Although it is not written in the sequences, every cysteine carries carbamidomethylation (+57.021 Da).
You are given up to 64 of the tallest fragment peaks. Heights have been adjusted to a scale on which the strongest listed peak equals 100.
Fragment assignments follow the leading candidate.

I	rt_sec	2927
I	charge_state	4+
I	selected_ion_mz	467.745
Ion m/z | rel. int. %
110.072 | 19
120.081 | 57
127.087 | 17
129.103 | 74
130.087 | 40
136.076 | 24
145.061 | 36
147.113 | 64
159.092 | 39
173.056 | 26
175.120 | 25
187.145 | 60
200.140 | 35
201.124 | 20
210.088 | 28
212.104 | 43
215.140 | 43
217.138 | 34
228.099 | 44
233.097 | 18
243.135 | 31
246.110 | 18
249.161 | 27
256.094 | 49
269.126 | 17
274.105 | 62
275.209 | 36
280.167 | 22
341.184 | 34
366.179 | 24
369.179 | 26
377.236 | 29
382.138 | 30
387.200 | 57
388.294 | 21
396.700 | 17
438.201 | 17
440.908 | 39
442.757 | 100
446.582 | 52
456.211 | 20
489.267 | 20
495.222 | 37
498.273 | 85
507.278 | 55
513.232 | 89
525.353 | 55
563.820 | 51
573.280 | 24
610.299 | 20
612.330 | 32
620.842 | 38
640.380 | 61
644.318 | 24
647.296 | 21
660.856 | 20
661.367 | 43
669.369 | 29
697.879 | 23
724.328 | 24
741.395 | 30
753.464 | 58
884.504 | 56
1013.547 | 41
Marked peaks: immonium H at 110.072; y1-H2O at 129.103; y1-NH3 at 130.087; a2 at 145.061; y1 at 147.113; b2 at 173.056; internal-TL-CO at 187.145; internal-LS at 201.124; internal-PN at 212.104; internal-TL at 215.140; internal-LE at 243.135; a3 at 246.110; b3-H2O at 256.094; internal-GPN at 269.126; b3 at 274.105; y2 at 275.209; internal-LDH at 366.179; b4-H2O at 369.179; y6 2+ at 377.236; y3 at 388.294; y7 2+ at 442.757; y11 3+ at 446.582; b5-H2O at 456.211; y8-H2O 2+ at 498.273; y8 2+ at 507.278; b6-H2O at 513.232; y4 at 525.353; y9 2+ at 563.820; y10-NH3 2+ at 612.330; y10 2+ at 620.842; y5 at 640.380; y11-NH3 2+ at 660.856; y11 2+ at 669.369; y12 2+ at 697.879; b8-H2O at 724.328; y13 2+ at 741.395; y6 at 753.464; y7 at 884.504; y8 at 1013.547
Likeliest peptide: DGTLSGPNLEMLDHLKK
Confidence: very high, 99%
Calculated monoisotopic mass: 1866.9509 Da; Bonds covered: 15 of 16; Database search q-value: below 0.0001; Observed mass: 1866.951 Da; Order not shown by the fragments: D1-G2

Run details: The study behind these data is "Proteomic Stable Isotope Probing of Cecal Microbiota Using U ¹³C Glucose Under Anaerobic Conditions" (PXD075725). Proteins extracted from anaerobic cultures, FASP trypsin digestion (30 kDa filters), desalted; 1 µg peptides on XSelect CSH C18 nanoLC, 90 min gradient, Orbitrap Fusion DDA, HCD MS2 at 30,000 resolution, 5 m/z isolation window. The sample: organism: mouse cecal microbiota; treatment: 100% U-13C glucose labelling; medium: deoxygenated M9 medium with 0.3 g/L sodium thioglycolate; setting: anaerobic incubation. The digestion used trypsin. Mass spectrometer: Orbitrap Fusion Lumos. Fragmentation method: HCD.